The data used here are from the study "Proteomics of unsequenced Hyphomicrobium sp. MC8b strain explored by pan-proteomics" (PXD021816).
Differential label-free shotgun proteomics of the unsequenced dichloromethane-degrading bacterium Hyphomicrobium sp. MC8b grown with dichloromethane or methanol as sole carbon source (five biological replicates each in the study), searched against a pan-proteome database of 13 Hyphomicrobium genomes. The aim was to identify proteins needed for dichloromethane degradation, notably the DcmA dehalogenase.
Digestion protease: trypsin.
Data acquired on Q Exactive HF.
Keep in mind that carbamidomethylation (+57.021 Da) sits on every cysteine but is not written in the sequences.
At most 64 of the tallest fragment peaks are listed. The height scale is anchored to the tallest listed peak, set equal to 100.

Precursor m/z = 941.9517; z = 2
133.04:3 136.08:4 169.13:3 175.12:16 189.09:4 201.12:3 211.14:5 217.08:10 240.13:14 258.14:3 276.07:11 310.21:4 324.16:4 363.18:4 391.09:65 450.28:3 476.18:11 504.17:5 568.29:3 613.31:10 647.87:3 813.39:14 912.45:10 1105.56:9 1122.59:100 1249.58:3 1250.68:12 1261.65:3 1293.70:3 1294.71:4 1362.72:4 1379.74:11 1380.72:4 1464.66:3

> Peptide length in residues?
Peptide length = 15 residues.

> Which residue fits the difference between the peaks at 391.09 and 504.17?
The step is 113.08; leucine or isoleucine (L/I) has residue mass 113.08 and matches it.

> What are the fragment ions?
133.04 a1 | 136.08 imm Y | 175.12 y1 | 211.14 int(PL) | 240.13 int(EK-H2O) | 258.14 int(EK) | 276.07 b2 | 310.21 int(PLV) | 391.09 b3 | 476.18 a4 | 504.17 b4 | 613.31 y4 | 813.39 y6 | 1105.56 y9-NH3 | 1122.59 y9 | 1250.68 y10 | 1379.74 y11

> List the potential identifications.
CDDLEKPLVAEFYQR (secure, 99%)

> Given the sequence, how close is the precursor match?
Error in ppm: -2.3 (calculated m/z 941.9538).